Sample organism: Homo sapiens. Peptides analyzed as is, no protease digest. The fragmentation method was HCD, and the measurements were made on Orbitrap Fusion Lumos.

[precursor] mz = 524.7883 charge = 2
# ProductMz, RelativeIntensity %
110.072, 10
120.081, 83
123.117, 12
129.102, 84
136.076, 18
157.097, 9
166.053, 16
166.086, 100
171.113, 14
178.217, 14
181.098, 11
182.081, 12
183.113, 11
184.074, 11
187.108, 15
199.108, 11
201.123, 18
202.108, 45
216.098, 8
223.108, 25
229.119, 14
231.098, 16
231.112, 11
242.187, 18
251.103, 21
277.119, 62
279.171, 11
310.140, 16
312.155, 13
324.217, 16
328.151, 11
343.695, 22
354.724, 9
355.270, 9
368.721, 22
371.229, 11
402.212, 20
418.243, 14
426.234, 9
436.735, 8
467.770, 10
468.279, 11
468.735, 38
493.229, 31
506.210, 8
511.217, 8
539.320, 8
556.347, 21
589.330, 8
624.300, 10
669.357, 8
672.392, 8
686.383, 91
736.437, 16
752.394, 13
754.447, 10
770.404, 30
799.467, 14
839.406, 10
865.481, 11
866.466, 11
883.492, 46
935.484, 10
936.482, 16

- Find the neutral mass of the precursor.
  A neutral mass of 1047.562 Da follows from (m/z − 1.00728) × 2.

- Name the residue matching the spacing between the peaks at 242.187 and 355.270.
  The observed gap, 113.083, agrees with the residue mass of leucine or isoleucine (L/I), 113.084.

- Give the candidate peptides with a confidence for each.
    IKISNPTEF (confidence 0.99)

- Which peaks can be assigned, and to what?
  120.081 = imm. F, 166.086 = y1, 242.187 = b2, 277.119 = y2-H2O, 310.140 = internal PTE-H2O, 328.151 = internal PTE, 355.270 = b3, 368.721 = b7-H2O^2, 493.229 = y4, 539.320 = b5-NH3, 556.347 = b5, 736.437 = b7-H2O, 754.447 = b7, 865.481 = b8-H2O, 866.466 = b8-NH3, 883.492 = b8, 935.484 = y8

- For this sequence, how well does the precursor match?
  Error +1.9 ppm vs. calculated m/z 524.7873.